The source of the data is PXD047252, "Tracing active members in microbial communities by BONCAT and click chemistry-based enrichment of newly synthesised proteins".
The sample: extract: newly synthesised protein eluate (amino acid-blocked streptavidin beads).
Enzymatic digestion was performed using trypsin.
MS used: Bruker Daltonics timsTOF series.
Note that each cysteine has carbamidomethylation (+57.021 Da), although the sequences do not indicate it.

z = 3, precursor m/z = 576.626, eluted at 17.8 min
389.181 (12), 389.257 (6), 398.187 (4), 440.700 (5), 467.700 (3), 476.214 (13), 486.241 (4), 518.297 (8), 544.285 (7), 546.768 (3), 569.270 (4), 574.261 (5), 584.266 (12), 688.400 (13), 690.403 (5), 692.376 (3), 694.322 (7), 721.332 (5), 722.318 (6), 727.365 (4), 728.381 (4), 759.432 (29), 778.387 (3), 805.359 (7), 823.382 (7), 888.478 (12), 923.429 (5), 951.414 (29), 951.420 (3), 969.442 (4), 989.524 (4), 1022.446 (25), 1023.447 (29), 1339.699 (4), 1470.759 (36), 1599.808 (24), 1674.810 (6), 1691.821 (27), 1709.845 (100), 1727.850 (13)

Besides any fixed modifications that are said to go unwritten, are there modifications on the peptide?
Negative.

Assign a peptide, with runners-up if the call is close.
QESTRHTEALGELTR
Assignment confidence: 0.99

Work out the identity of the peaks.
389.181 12 ?
389.257 6 y(3)
398.187 4 ?
440.700 5 ?
467.700 3 ?
476.214 13 b(8)-18^2
486.241 4 ?
518.297 8 y(4)
544.285 7 ?
546.768 3 ?
569.270 4 ?
574.261 5 ?
584.266 12 ?
688.400 13 y(6)
690.403 5 ?
692.376 3 y(12)^2
694.322 7 ?
721.332 5 b(6)-18
722.318 6 b(6)-17
727.365 4 y(13)-17^2
728.381 4 ?
759.432 29 y(7)
778.387 3 ?
805.359 7 ?
823.382 7 b(7)-17
888.478 12 y(8)
923.429 5 ?
951.414 29 ?
951.420 3 b(8)-18
969.442 4 b(8)
989.524 4 y(9)
1022.446 25 b(9)-18
1023.447 29 b(9)-17
1339.699 4 ?
1470.759 36 y(13)
1599.808 24 y(14)
1674.810 6 ?
1691.821 27 ?
1709.845 100 ?
1727.850 13 ?

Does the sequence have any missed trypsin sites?
1 altogether: after R5.

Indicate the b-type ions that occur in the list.
b8.

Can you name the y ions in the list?
y3, y4, y6, y7, y8, y9, y12, y13 and y14.

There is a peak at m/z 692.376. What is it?
m/z 692.376 = y(12)^2; the last 12 residues (TRHTEALGELTR), charge 2+.